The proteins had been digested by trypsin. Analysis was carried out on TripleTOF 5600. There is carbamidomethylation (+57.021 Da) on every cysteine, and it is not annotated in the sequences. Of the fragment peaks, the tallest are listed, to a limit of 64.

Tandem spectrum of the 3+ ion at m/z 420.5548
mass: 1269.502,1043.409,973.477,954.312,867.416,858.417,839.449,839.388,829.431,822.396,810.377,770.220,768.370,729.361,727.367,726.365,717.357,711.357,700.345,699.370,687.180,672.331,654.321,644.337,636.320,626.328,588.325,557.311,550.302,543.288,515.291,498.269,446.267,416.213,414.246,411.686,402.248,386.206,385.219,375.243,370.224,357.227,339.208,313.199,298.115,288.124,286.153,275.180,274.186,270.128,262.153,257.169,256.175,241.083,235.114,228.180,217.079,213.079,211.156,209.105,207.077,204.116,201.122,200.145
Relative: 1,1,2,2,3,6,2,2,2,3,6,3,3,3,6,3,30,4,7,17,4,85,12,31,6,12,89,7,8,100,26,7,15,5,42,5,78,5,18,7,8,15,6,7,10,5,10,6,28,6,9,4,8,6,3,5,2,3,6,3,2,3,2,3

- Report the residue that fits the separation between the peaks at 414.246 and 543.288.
  Gap of 129.042 observed, consistent with residue mass 129.043 for glutamate (E).

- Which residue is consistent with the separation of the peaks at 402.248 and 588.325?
  A residue mass of 186.079, that of tryptophan (W), matches the observed gap of 186.077.

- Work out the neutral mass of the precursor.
  First m/z − 1.00728, then × 3: 1258.643 Da.

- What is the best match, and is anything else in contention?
  RVTGEEWQVR, secure

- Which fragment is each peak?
  543.288	b5
588.325	y4
672.331	b6
402.248	y3
414.246	b4
644.337	a6
717.357	y5
274.186	y2
515.291	a5
385.219	y3-NH3
699.370	y5-H2O
357.227	b3
654.321	b6-H2O
286.153	y4-NH3(2+)
256.175	b2
700.345	y5-NH3
858.417	b7
339.208	b3-H2O
228.180	a2
201.122	internal VT

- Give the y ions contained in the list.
  y2, y3, y4 and y5.

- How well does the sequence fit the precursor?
  Against the calculated m/z of 420.5546, the error is +0.6 ppm.

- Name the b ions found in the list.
  b2, b3, b4, b5, b6 and b7.

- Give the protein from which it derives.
  Major vault protein (LOC110537928, A0A8C7QZ98), residues 206 to 215 (other genes whose proteins hold it: 11).